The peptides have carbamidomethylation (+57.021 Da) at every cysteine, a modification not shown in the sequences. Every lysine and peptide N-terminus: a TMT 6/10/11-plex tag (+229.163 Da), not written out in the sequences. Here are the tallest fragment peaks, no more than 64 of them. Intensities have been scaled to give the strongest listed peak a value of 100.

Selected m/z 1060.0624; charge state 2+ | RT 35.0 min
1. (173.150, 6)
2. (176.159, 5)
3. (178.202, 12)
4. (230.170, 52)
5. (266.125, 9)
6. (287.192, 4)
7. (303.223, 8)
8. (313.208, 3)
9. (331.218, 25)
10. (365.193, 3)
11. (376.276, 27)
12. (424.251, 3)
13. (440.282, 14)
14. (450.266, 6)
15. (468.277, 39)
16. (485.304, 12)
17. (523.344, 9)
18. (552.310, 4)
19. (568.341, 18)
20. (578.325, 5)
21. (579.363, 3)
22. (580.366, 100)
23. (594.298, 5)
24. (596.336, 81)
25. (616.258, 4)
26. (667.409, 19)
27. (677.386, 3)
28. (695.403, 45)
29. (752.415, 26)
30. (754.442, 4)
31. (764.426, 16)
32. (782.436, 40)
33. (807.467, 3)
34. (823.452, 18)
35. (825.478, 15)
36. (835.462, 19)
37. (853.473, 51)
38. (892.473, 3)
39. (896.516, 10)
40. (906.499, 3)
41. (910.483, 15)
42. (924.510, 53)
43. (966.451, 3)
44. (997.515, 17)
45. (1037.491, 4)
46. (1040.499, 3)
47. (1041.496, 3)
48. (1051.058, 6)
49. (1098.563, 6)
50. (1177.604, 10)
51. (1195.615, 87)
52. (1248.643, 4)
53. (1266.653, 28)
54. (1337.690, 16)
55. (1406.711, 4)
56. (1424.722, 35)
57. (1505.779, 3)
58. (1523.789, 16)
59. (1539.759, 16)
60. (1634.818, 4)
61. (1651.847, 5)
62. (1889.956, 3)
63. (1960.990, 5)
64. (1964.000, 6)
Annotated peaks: 376.276 is y1 | 523.344 is y2 | 580.366 is y3 | 752.415 is y5 | 823.452 is y6 | 910.483 is y7 | 997.515 is y8 | 1098.563 is y9 | 1195.615 is y10 | 1266.653 is y11 | 1337.690 is y12 | 1523.789 is y14 | 1651.847 is y15 | 331.218 is b1 | 468.277 is b2 | 596.336 is b3 | 695.403 is b4 | 782.436 is b5 | 853.473 is b6 | 924.510 is b7 | 1424.722 is b13 | 1539.759 is b14 | 677.386 is y4-H2O | 892.473 is y7-H2O | 1177.604 is y10-H2O | 1248.643 is y11-H2O | 1505.779 is y14-H2O | 1634.818 is y15-NH3 | 450.266 is b2-H2O | 578.325 is b3-H2O | 764.426 is b5-H2O | 835.462 is b6-H2O | 906.499 is b7-H2O | 1406.711 is b13-H2O | 303.223 is a1 | 440.282 is a2 | 568.341 is a3 | 667.409 is a4 | 754.442 is a5 | 825.478 is a6 | 896.516 is a7 | 1051.058 is parent-H2O 2+ | 266.125 is int HQ | 365.193 is int HQV | 230.170 is intact tag
Plausible peptides: {"THQVSAAPTSSAGDGFK": 0.99}
Modifications: only the fixed ones
Elemental formula: C86[13C]8H149N23[15N]2O30
Error: -0.4 ppm
Explained intensity: 91%
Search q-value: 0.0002
Order not shown by the fragments: none

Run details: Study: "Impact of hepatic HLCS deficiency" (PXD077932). The sample comes from Mus musculus. Sample details: run type: fraction series; material: liver; genotype: Hlcs floxed; time: 24 h fasted; tmt mix: eGFP-injected control and iCre-injected Hlcs liver knockout; fraction: 13. The peptides come from proteins digested with trypsin. Fragmentation: HCD; instrument: Orbitrap Fusion Lumos.